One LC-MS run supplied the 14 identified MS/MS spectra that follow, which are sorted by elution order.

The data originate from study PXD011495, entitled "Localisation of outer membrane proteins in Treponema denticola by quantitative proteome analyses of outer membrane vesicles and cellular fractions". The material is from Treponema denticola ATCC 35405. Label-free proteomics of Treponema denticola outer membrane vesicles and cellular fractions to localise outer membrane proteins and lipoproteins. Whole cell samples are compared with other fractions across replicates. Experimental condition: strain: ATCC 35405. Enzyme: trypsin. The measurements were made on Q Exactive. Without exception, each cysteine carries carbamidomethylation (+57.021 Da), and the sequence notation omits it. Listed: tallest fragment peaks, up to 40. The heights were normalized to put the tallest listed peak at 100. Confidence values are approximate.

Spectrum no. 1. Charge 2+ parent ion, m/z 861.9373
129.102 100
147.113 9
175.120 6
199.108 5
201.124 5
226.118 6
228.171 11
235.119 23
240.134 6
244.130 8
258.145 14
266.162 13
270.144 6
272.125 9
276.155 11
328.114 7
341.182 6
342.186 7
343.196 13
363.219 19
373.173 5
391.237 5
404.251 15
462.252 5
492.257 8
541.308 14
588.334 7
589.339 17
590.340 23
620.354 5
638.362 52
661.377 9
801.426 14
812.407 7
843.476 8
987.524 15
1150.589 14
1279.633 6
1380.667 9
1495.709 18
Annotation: 147.113 is y1 | 276.155 is y2 | 404.251 is y3 | 541.308 is y4 | 638.362 is y5 | 801.426 is y6 | 987.524 is y8 | 1150.589 is y9 | 1279.633 is y10 | 1380.667 is y11 | 1495.709 is y12 | 812.407 is y13++ | 228.171 is b2 | 343.196 is b3 | 129.102 is y1-H2O | 258.145 is y2-H2O | 620.354 is y5-H2O | 235.119 is int PH | 244.130 is int KD | 266.162 is int HK | 492.257 is int PHKE
Peptide call: VKDTEYSVYPHKEK (very strong, 99%)
PTMs: none; Matched intensity: 70%; Taxon: Treponema denticola

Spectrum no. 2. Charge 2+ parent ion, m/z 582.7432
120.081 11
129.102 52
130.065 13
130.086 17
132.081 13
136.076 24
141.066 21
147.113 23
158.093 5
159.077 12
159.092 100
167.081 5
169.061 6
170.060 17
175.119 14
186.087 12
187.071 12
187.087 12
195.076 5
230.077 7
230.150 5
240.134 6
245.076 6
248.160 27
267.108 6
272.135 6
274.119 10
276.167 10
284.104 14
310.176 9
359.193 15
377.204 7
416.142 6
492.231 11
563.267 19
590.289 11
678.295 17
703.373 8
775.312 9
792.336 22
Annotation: 147.113 is y1 | 248.160 is y2 | 377.204 is y3 | 492.231 is y4 | 563.267 is y5 | 678.295 is y6 | 792.336 is y7 | 187.071 is b2 | 129.102 is y1-H2O | 130.086 is y1-NH3 | 230.150 is y2-H2O | 359.193 is y3-H2O | 775.312 is y7-NH3 | 169.061 is b2-H2O | 159.077 is a2 | 230.077 is int ND | 245.076 is int DE | 416.142 is int NDAD | 159.092 is imm. W
Peptide call: ADWNDADETK (very strong, 99%)
PTMs: none; Matched intensity: 61%; Taxon: Treponema denticola

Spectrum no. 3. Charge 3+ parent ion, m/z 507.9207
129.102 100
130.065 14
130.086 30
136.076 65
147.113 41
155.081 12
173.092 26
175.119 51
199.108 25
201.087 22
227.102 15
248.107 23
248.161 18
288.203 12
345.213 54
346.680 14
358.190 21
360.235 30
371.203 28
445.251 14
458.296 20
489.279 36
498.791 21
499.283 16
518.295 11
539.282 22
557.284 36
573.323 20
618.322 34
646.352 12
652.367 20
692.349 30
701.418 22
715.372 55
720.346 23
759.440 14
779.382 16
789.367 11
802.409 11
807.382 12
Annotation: 175.119 is y1 | 360.235 is y3 | 489.279 is y4 | 618.322 is y5 | 715.372 is y6 | 358.190 is y6++ | 802.409 is y7 | 371.203 is b3 | 557.284 is b4 | 720.346 is b5 | 807.382 is b6 | 789.367 is b6-H2O | 692.349 is a5 | 779.382 is a6 | 199.108 is int PE-CO | 227.102 is int PE | 136.076 is imm. Y
Peptide call: VRDWYSPEEGKR (very strong, 99%)
PTMs: none; Matched intensity: 47%; Taxon: Treponema denticola

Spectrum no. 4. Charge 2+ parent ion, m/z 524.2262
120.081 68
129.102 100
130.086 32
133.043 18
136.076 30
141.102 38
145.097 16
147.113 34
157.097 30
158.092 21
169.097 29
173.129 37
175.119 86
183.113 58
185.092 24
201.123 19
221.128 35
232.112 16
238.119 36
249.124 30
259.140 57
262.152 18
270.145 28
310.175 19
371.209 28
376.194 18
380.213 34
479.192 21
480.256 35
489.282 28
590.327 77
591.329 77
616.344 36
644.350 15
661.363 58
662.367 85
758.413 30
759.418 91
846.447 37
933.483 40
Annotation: 147.113 is y1 | 310.175 is y2 | 129.102 is y1-H2O | 130.086 is y1-NH3 | 120.081 is imm. F | 136.076 is imm. Y
Peptide call: M(ox)NAEEFYK (strong, 90%)
PTMs: oxidation on M1; Matched intensity: 18%; Taxon: Treponema denticola

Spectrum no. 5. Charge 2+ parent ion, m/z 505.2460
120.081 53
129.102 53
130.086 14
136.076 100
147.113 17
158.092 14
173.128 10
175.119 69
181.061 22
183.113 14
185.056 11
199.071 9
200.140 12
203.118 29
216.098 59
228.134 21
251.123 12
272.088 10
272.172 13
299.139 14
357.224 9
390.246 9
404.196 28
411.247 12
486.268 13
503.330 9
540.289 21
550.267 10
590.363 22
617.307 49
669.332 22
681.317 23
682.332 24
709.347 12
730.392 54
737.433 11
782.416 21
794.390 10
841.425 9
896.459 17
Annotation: 175.119 is y1 | 550.267 is y4 | 794.390 is y6 | 216.098 is b2 | 158.092 is y1-NH3 | 357.224 is y3-CH4SO | 404.196 is y3-NH3 | 486.268 is y4-CH4SO | 617.307 is y5-CH4SO | 730.392 is y6-CH4SO | 199.071 is b2-NH3
Peptide call: SQIMEM(ox)VR (strong, 90%) or SQIM(ox)EMVR (very weak, 5%)
Same sequence; the site is what is uncertain.
PTMs: oxidation on M6; Matched intensity: 35%; Taxon: Treponema denticola
Likely interfering peptide: INLEEVHR (2+), giving 228.134 is b2 | 411.247 is y3 | 540.289 is y4 | 669.332 is y5 | 782.416 is y6 | 896.459 is y7

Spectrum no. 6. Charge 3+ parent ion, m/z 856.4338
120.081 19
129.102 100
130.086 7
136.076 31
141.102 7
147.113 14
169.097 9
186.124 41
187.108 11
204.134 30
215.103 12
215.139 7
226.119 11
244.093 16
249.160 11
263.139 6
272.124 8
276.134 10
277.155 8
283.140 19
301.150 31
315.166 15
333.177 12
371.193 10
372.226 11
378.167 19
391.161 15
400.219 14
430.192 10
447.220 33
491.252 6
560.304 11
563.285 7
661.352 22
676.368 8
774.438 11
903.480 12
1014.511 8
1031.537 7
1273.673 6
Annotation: 147.113 is y1 | 204.134 is y2 | 333.177 is y3 | 447.220 is y4 | 560.304 is y5 | 661.352 is y6 | 774.438 is y7 | 903.480 is y8 | 1031.537 is y9 | 1273.673 is y11 | 186.124 is b2 | 301.150 is b3 | 400.219 is b4 | 563.285 is b5 | 676.368 is b6 | 129.102 is y1-H2O | 130.086 is y1-NH3 | 187.108 is y2-NH3 | 315.166 is y3-H2O | 430.192 is y4-NH3 | 1014.511 is y9-NH3 | 169.097 is b2-NH3 | 283.140 is b3-H2O | 372.226 is a4 | 215.103 is int DV | 215.139 is int IT | 244.093 is int QD | 249.160 is int YI-CO | 263.139 is int VY | 276.134 is int FQ | 277.155 is int YI | 371.193 is int QEI | 378.167 is int DVY | 391.161 is int FQD | 491.252 is int DVYI | 120.081 is imm. F | 136.076 is imm. Y
Peptide call: GKDVYIFQDVENKQEITINEGK (very strong, 99%)
PTMs: none; Matched intensity: 96%; Taxon: Treponema denticola

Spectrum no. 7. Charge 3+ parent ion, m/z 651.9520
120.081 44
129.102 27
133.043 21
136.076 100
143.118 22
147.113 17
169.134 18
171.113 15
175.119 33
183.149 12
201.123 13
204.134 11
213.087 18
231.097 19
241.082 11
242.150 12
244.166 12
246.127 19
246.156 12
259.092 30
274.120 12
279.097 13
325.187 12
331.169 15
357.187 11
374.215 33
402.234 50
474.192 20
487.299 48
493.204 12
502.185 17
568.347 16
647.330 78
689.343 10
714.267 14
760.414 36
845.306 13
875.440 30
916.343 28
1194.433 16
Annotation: 175.119 is y1 | 246.156 is y2 | 374.215 is y3 | 487.299 is y4 | 647.330 is y5 | 760.414 is y6 | 875.440 is y7 | 502.185 is b4 | 714.267 is b6 | 845.306 is b7 | 916.343 is b8 | 1194.433 is b10 | 357.187 is y3-NH3 | 474.192 is a4 | 213.087 is int PD | 242.150 is int IQ | 246.127 is int LC-CO | 274.120 is int LC | 279.097 is int YD | 120.081 is imm. F | 133.043 is imm. C(cam) | 136.076 is imm. Y
Peptide call: FGCHPDMAYDLCIQAR (very strong, 99%)
PTMs: only the fixed ones; Matched intensity: 66%; Taxon: Treponema denticola

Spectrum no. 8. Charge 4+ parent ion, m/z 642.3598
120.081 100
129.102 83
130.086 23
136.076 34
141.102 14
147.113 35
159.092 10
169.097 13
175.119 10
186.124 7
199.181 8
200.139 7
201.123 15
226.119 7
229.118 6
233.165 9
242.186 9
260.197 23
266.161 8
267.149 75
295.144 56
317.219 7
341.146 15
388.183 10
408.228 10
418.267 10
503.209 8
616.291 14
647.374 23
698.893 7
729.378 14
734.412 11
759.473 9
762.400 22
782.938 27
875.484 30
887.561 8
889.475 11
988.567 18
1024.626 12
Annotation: 147.113 is y1 | 260.197 is y2 | 317.219 is y3 | 418.267 is y4 | 887.561 is y8 | 698.893 is y13++ | 734.412 is y14++ | 782.938 is y15++ | 242.186 is b2 | 647.374 is b5 | 889.475 is b7 | 129.102 is y1-H2O | 130.086 is y1-NH3 | 201.123 is y4-NH3++ | 226.119 is int PAG | 341.146 is int PAGD | 136.076 is imm. Y
Peptide call: LKEYIQNLPAGDTVHKIEVTGLK (very strong, 99%)
PTMs: none; Matched intensity: 43%; Taxon: Treponema denticola

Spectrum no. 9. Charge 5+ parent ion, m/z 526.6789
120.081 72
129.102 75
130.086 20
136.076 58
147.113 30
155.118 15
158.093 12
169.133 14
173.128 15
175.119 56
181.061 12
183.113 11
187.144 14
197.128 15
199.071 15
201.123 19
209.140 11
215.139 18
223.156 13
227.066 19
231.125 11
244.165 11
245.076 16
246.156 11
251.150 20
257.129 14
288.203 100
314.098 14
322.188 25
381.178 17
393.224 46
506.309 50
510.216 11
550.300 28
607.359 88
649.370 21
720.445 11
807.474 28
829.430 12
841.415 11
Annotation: 175.119 is y1 | 288.203 is y2 | 550.300 is y4 | 649.370 is y5 | 829.430 is y14++ | 607.359 is b5 | 158.093 is y1-NH3 | 120.081 is imm. F
Peptide call: DKHLLHVEPSRDFTPAHVFDLR (strong, 90%)
PTMs: none; Matched intensity: 37%; Taxon: Treponema denticola

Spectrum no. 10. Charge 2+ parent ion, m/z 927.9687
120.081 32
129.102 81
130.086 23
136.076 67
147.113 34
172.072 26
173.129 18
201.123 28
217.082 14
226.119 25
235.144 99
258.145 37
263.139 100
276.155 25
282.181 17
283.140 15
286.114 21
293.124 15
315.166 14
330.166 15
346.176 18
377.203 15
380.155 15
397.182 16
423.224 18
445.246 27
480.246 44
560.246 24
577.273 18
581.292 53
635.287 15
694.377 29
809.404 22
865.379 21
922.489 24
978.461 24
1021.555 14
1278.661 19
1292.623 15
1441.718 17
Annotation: 147.113 is y1 | 276.155 is y2 | 423.224 is y3 | 480.246 is y4 | 581.292 is y5 | 694.377 is y6 | 809.404 is y7 | 922.489 is y8 | 1021.555 is y9 | 1278.661 is y11 | 1441.718 is y12 | 172.072 is b2 | 286.114 is b3 | 577.273 is b5 | 129.102 is y1-H2O | 130.086 is y1-NH3 | 258.145 is y2-H2O | 397.182 is b4-NH3 | 560.246 is b5-NH3 | 330.166 is int DIT | 120.081 is imm. F | 136.076 is imm. Y
Peptide call: NGNKYEQVLDITGFEK (very strong, 99%)
PTMs: none; Matched intensity: 57%; Taxon: Treponema denticola

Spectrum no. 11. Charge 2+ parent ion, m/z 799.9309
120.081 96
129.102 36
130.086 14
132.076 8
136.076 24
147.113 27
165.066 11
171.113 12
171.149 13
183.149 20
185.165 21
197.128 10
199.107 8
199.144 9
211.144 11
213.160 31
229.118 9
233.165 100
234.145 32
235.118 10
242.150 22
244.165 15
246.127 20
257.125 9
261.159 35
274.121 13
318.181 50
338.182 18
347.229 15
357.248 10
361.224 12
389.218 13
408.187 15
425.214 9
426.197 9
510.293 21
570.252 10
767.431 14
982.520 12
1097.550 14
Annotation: 147.113 is y1 | 234.145 is y2 | 347.229 is y3 | 510.293 is y4 | 767.431 is y7 | 982.520 is y9 | 1097.550 is y10 | 261.159 is b2 | 318.181 is b3 | 389.218 is b4 | 129.102 is y1-H2O | 130.086 is y1-NH3 | 233.165 is a2 | 361.224 is a4 | 171.113 is int IG | 229.118 is int ID | 242.150 is int IGA | 120.081 is imm. F | 136.076 is imm. Y
Peptide call: FIGAIDSQGSLYISK (strong, 90%)
PTMs: none; Matched intensity: 67%; Taxon: Treponema denticola

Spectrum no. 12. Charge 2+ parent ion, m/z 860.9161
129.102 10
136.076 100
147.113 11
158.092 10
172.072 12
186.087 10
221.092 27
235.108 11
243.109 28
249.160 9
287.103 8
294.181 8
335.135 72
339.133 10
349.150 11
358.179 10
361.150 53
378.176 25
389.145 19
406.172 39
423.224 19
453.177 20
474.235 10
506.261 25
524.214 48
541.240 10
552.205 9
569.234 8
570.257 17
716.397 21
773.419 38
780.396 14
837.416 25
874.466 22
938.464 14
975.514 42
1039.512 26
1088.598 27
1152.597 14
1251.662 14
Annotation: 147.113 is y1 | 423.224 is y3 | 570.257 is y4 | 780.396 is y6 | 837.416 is y7 | 938.464 is y8 | 1039.512 is y9 | 1152.597 is y10 | 221.092 is b2 | 335.135 is b3 | 406.172 is b4 | 569.234 is b5 | 129.102 is y1-H2O | 506.261 is y4-CH4SO | 716.397 is y6-CH4SO | 773.419 is y7-CH4SO | 874.466 is y8-CH4SO | 975.514 is y9-CH4SO | 1088.598 is y10-CH4SO | 1251.662 is y11-CH4SO | 389.145 is b4-NH3 | 552.205 is b5-NH3 | 378.176 is a4 | 541.240 is a5 | 158.092 is int NA-CO | 172.072 is int GN | 186.087 is int NA | 235.108 is int AY | 243.109 is int GNA | 349.150 is int NAY | 358.179 is int PLM(ox) | 136.076 is imm. Y
Peptide call: YGNAYITTGPLM(ox)FEK (very strong, 99%)
PTMs: oxidation on M12; Matched intensity: 82%; Taxon: Treponema denticola

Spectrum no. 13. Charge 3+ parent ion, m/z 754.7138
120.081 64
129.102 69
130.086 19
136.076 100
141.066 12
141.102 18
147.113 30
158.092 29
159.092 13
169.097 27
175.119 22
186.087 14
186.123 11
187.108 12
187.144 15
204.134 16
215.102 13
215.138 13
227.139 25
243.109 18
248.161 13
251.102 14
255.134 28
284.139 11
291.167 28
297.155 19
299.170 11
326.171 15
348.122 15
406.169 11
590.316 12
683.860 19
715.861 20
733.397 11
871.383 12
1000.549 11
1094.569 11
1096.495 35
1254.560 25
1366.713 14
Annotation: 147.113 is y1 | 204.134 is y2 | 291.167 is y3 | 1000.549 is y10 | 715.861 is y13++ | 215.102 is b2 | 129.102 is y1-H2O | 130.086 is y1-NH3 | 186.123 is y2-H2O | 1366.713 is y13-CH4SO | 683.860 is y13-CH4SO++ | 187.108 is a2 | 243.109 is int GNA | 299.170 is int NAI | 136.076 is imm. Y | 159.092 is imm. W
Peptide call: VDYGNAIVPWM(ox)HSTGITISGK (strong, 90%)
PTMs: oxidation on M11; Matched intensity: 46%; Taxon: Treponema denticola

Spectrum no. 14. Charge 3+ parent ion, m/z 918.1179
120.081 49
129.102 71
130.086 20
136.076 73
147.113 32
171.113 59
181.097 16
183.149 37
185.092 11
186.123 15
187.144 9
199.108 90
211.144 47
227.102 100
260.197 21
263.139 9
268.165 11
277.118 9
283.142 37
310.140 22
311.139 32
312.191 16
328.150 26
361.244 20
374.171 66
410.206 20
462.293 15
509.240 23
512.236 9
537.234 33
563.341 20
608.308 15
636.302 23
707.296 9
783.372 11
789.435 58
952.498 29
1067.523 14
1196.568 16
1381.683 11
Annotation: 147.113 is y1 | 260.197 is y2 | 361.244 is y3 | 462.293 is y4 | 563.341 is y5 | 789.435 is y7 | 952.498 is y8 | 1067.523 is y9 | 1196.568 is y10 | 1381.683 is y12 | 211.144 is b2 | 312.191 is b3 | 129.102 is y1-H2O | 130.086 is y1-NH3 | 183.149 is a2 | 310.140 is int TPE-H2O | 328.150 is int TPE | 374.171 is int PEF | 410.206 is int FYV | 537.234 is int PEFY | 636.302 is int PEFYV | 783.372 is int PEFYVF | 120.081 is imm. F | 136.076 is imm. Y
Peptide call: IPTPEFYVFYNGKEDYPETTTLK (very strong, 99%)
PTMs: none; Matched intensity: 62%; Taxon: Treponema denticola